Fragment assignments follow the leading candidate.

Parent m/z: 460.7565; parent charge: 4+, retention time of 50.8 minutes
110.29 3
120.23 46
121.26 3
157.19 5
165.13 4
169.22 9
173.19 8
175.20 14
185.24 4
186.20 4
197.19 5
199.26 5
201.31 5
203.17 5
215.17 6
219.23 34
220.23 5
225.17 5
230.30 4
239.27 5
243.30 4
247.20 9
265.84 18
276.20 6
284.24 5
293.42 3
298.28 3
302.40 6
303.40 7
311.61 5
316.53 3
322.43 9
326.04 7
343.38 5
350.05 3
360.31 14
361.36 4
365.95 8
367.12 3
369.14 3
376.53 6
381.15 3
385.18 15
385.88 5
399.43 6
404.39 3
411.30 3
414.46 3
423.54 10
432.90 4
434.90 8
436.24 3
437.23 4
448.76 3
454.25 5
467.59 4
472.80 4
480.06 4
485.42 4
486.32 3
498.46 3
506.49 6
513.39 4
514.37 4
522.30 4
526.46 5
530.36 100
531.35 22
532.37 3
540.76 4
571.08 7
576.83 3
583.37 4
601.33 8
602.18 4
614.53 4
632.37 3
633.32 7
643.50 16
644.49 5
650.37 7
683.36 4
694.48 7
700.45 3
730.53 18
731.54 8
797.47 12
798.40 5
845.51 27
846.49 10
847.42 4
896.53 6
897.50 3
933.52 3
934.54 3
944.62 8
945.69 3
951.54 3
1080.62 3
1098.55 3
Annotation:
- 530.36: y4
- 120.23: imm(F)
- 219.23: a2
- 845.51: y7
- 531.35: y4 13C
- 730.53: y6
- 265.84: y4(2+)
- 643.50: y5
- 360.31: y2
- 175.20: y1
- 797.47: b7 or y14(2+)
- 846.49: y7 13C
- 423.54: y7(2+)
- 247.20: b2
- 322.43: y5(2+)
- 365.95: y6(2+)
- 944.62: y8
- 731.54: y6 13C
- 896.53: b8
- 644.49: y5 13C
- 157.19: y1-H2O
- 472.80: y8(2+)
- 361.36: y2 13C
- 945.69: y8 13C
- 448.76: b8(2+)
- 700.45: b6
- 897.50: b8 13C
Leading candidate: VFQTHSPVVDSIAVK[+57.0215]R [75%]; or anything else [25%]
Precursor neutral mass: 1838.997 Da

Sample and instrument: Conditions of this sample: organism: Salmonella enterica serovar Typhimurium; material: cells; medium: M9CA medium with glucose. Enzymatic digestion was performed using trypsin. MS instrument: Orbitrap Fusion Lumos. Low-resolution MS/MS; allow 0.5 m/z on fragment masses.